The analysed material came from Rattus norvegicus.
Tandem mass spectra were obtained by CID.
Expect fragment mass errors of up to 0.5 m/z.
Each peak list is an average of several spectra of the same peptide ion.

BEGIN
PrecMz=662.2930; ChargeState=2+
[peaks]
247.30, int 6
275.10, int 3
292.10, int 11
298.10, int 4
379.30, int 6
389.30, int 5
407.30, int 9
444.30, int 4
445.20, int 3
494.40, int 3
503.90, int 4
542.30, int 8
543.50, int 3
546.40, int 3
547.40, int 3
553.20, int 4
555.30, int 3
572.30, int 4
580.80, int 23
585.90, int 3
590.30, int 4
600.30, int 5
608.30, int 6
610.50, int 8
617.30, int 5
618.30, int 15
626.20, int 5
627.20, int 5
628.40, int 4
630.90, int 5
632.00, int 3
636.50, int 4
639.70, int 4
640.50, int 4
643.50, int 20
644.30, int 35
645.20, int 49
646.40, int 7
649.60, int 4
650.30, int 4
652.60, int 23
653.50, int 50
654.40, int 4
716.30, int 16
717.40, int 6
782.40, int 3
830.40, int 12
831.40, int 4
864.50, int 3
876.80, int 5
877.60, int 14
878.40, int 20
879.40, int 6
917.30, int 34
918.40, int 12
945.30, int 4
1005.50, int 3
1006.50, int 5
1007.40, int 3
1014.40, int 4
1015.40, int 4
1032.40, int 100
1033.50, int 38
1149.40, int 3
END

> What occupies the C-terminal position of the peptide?
Arginine, R.

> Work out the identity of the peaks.
1032.40 -> y9+, 653.50 -> prec-H2O++, 645.20 -> y5+, 1033.50 -> y9+ M+1, 917.30 -> y8+, 580.80 -> y10++, 716.30 -> y6+, 918.40 -> y8+ M+1, 830.40 -> y7+, 292.10 -> b2+, 407.30 -> b3+, 542.30 -> y4+, 608.30 -> b5+, 717.40 -> y6+ M+1, 389.30 -> b3-H2O+, 1015.40 -> y9-NH3+, 1014.40 -> y9-H2O+, 831.40 -> y7+ M+1, 590.30 -> b5-H2O+, 945.30 -> b8+, 494.40 -> b4+, 1149.40 -> b10+, 275.10 -> b2-NH3+, 782.40 -> b7+

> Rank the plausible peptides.
* YKDSNACYGFR	99%

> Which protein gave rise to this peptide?
Alpha-2-macroglobulin (A2m, P06238), residues 428 to 438.

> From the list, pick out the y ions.
y4, y5, y6, y7, y8, y9 and y10.

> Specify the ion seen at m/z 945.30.
At m/z 945.30 the ion is b8+, which denotes the first 8 residues (YKDSNACY), charge 1+.